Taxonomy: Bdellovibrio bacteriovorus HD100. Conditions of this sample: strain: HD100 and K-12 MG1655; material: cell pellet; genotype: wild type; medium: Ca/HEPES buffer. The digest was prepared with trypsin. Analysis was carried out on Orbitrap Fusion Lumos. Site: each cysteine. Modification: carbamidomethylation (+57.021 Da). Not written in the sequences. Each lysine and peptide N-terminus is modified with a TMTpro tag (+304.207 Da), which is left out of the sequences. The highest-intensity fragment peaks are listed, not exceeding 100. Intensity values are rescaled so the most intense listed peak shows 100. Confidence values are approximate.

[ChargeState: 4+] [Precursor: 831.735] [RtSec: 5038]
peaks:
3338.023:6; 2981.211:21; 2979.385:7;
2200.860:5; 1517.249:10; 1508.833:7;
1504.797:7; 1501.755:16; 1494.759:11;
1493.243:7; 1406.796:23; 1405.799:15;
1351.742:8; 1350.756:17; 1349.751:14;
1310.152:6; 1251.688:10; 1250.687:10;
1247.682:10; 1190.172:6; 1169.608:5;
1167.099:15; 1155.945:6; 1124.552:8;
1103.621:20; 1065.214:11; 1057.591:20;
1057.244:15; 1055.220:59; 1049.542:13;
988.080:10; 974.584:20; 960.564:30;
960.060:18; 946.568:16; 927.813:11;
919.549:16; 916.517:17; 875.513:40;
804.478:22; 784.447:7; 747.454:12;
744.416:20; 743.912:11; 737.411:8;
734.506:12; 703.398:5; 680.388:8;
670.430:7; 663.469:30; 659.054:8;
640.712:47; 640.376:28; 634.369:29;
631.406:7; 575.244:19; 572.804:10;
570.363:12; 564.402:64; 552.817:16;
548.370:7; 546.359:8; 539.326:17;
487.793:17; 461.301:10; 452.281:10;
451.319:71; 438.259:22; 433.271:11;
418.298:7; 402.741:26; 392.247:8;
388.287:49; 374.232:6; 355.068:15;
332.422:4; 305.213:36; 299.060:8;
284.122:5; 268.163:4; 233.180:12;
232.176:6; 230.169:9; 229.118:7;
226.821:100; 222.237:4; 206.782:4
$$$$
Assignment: SLELGAVEFVHKPSQFDPAVLK
Probability correct: 99%
Other possibilities: nothing close
Chemical formula: C136[13C]21H250N30[15N]6O41; Monoisotopic mass: 3322.9111 Da; Intensity explained: 47%; Bond coverage: 16 of 21; From protein: Probable chemoreceptor glutamine deamidase CheD (cheD, A0A162H134); Protein positions: 263-284; Order taken from the database: L2-E3, P13-Q15, F16-P18
Fragment assignments: 451.319 -> y1, 564.402 -> y2, 663.469 -> y3, 734.506 -> y4, 1405.799 -> y10, 703.398 -> y10²⁺, 919.549 -> y11²⁺, 988.080 -> y12²⁺, 659.054 -> y12³⁺, 392.247 -> b1, 634.369 -> b3, 747.454 -> b4, 804.478 -> b5, 875.513 -> b6, 974.584 -> b7, 1103.621 -> b8, 1250.687 -> b9, 1349.751 -> b10, 743.912 -> b11²⁺, 960.060 -> b12²⁺, 640.376 -> b12³⁺, 744.416 -> b15³⁺, 268.163 -> int PAV, 284.122 -> int DPA, 575.244 -> int PSQFD, 305.213 -> whole tag, 640.712 -> b12³⁺ M+1, 960.564 -> b12²⁺ M+1, 1251.688 -> b9 M+1, 1350.756 -> b10 M+1, 1406.796 -> y10 M+1